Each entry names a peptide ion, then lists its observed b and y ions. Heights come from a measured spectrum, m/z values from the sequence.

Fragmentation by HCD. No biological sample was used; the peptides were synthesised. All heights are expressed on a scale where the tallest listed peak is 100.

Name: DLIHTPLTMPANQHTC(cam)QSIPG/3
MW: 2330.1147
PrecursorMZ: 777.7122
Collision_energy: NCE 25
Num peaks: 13
173.09 100 y2+
229.12 3 b2+
286.18 2 y3+
342.20 3 b3+
479.26 2 b4+
580.31 7 b5+
606.77 3 y11++
891.49 2 b8+
915.93 3 b16++
979.96 4 b17++
1022.53 5 b9+
1023.48 15 b18++
1080.02 33 b19++

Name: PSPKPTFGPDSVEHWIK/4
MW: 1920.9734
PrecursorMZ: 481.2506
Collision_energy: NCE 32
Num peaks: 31
147.11 100 y1+
185.09 92 b2+
254.15 8 b5++
260.20 30 y2+
292.17 7 y4++
356.69 6 y5++
370.86 22 y9+++
406.72 9 b8++
410.24 6 b4+
446.28 46 y3+
449.74 29 y7++
504.92 16 y13+++
512.76 23 b10++
547.62 23 y14+++
555.78 56 y9++
556.27 39 b11++
583.34 56 y4+
584.29 71 y10++
608.34 8 b6+
608.98 20 y16+++
657.83 22 y11++
712.38 65 y5+
738.86 8 b14++
756.88 74 y13++
811.45 21 y6+
812.43 8 b8+
898.48 33 y7+
1013.51 23 y8+
1110.56 19 y9+
1167.58 7 y10+
1314.65 9 y11+

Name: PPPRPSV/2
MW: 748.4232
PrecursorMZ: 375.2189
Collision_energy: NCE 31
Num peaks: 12
118.09 1 y1+
195.11 4 b2+
205.12 1 y2+
224.64 1 b4++
278.17 3 y5++
302.17 5 y3+
316.68 1 b6++
326.69 58 y6++
448.27 1 b4+
458.27 6 y4+
555.32 95 y5+
652.38 100 y6+

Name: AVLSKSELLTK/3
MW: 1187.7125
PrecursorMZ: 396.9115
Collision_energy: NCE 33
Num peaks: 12
147.11 100 y1+
171.11 41 b2+
248.16 57 y2+
361.24 21 y3+
409.75 24 y7++
453.27 19 y8++
474.33 22 y4+
509.81 11 y9++
603.37 11 y5+
690.40 86 y6+
818.50 27 y7+
905.53 39 y8+

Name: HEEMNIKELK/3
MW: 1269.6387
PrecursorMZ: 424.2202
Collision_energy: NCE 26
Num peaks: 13
147.11 100 y1+
260.20 74 y2+
267.11 11 b2+
389.24 12 y3+
396.15 32 b3+
502.78 8 y8++
506.23 61 b8++
517.33 50 y4+
527.19 40 b4+
562.77 14 b9++
567.30 29 y9++
641.23 49 b5+
754.32 35 b6+

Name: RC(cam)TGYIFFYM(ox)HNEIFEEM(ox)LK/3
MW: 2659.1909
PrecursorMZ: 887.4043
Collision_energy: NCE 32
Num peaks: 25
147.11 51 y1+
260.20 38 y2+
407.23 21 y3+
449.72 17 b7++
523.25 16 b8++
536.27 18 y4+
638.27 34 b5+
653.31 19 y10++
665.32 17 y5+
746.83 7 b11++
751.36 89 b6+
803.85 14 b12++
808.36 7 y12++
812.39 29 y6+
868.37 37 b13++
898.42 100 b7+
924.91 16 b14++
998.45 12 b15++
1045.49 74 b8+
1054.51 20 y8+
1127.49 8 b17++
1168.56 25 y9+
1208.56 38 b9+
1305.61 12 y10+
1355.59 21 b10+

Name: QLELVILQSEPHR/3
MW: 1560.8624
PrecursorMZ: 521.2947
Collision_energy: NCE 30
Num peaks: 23
175.12 13 y1+
205.12 10 y3++
242.15 21 b2+
312.18 4 y2+
313.16 2 y5++
371.19 8 b3+
377.19 10 y6++
409.23 65 y3+
433.73 28 y7++
484.28 9 b4+
490.27 22 y8++
538.27 16 y4+
539.80 15 y9++
583.34 19 b5+
596.35 7 y10++
625.31 100 y5+
660.87 5 y11++
696.43 16 b6+
753.36 80 y6+
809.51 3 b7+
866.45 50 y7+
979.53 16 y8+
1078.60 3 y9+